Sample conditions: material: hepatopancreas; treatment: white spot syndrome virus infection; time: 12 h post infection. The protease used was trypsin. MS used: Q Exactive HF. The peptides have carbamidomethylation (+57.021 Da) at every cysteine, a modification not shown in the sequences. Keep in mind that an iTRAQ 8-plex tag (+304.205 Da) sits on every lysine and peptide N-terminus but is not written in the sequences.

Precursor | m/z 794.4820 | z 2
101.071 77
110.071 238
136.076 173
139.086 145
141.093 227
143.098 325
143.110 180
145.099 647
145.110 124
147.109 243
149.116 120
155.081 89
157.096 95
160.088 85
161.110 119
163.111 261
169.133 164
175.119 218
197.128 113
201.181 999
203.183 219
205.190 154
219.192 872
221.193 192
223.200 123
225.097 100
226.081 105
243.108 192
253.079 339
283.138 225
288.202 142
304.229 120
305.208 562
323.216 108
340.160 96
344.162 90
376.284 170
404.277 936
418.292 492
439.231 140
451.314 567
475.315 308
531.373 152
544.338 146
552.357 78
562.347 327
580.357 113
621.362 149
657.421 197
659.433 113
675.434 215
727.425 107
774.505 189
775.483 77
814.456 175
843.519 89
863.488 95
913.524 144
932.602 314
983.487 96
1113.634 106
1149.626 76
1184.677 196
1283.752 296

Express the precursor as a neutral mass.
The m/z less the proton mass (1.00728), all multiplied by 2, is 1586.949 Da.

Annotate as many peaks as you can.
| m/z | ion |
|---|---|
| 451.314 | y1 |
| 580.357 | y2 |
| 727.425 | y3 |
| 814.456 | y4 |
| 913.524 | y5 |
| 1113.634 | y7 |
| 1184.677 | y8 |
| 404.277 | b1 |
| 475.315 | b2 |
| 562.347 | b3 |
| 675.434 | b4 |
| 774.505 | b5 |
| 544.338 | b3-H2O |
| 657.421 | b4-H2O |
| 843.519 | b6-H2O |
| 376.284 | a1 |
| 305.208 | whole tag |

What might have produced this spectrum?
VASIVSFEK
Match confidence: firm
Alternative assignments: none

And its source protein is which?
Laminin subunit alpha (C7M84_002668, A0A423TQC0), residues 2879 to 2887.

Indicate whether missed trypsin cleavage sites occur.
No missed cleavages.

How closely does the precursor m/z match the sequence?
m/z (calc) = 794.4819; error = +0.1 ppm.

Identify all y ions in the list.
y1, y2, y3, y4, y5, y7 and y8.